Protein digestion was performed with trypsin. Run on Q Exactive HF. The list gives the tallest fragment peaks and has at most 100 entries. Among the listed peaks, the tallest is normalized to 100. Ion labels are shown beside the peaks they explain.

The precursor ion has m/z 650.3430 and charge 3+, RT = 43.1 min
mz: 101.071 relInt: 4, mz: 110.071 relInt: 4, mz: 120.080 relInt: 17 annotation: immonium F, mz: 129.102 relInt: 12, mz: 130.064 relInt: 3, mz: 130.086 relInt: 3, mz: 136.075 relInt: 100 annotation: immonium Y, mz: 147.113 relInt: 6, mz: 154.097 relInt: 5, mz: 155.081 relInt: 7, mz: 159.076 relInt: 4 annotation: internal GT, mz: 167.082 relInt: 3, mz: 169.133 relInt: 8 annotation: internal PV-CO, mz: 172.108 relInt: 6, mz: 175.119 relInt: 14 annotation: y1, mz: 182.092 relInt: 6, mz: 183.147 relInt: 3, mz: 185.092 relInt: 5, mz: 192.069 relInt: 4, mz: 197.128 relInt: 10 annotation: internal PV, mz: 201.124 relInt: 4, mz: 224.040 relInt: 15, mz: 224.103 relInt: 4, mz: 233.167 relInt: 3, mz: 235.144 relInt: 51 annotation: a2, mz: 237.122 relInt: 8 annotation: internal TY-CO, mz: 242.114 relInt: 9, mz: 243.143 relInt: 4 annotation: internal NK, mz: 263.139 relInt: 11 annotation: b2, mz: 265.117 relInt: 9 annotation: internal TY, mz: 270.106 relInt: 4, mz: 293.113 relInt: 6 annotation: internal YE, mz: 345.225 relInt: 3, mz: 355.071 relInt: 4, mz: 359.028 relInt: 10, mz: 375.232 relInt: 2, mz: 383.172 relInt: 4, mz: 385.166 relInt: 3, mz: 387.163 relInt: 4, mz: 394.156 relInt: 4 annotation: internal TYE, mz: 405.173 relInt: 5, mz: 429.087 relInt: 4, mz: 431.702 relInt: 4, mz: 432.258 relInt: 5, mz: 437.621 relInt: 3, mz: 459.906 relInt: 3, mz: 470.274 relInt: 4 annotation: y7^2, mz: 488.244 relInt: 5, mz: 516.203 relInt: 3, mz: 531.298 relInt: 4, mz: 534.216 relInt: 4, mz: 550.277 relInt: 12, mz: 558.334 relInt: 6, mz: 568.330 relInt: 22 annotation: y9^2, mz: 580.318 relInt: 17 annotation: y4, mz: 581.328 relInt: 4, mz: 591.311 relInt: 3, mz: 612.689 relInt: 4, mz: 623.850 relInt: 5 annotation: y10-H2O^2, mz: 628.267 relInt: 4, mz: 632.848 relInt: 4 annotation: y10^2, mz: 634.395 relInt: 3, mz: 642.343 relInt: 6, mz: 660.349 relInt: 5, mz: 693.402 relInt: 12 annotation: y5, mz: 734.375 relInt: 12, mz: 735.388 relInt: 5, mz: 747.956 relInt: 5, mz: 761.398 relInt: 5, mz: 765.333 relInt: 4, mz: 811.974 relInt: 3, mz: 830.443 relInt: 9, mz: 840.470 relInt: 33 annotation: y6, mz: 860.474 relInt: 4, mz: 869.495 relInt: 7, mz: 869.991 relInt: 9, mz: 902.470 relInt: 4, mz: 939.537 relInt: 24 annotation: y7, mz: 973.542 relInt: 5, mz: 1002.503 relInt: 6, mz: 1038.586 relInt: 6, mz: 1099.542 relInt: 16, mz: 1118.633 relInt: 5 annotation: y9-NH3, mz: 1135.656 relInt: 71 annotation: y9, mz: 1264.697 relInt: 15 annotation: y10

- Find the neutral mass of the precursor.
  1948.007 Da, i.e. (m/z − 1.00728) × 3.

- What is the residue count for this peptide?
  16 amino acid residues.

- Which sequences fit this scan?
  - VYGTTYEPVVFIYNKR [very high]

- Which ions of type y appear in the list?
  y1, y4, y5, y6, y7, y9 and y10.

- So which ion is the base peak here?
  Peak m/z 136.075 -> immonium Y: the immonium ion of tyrosine.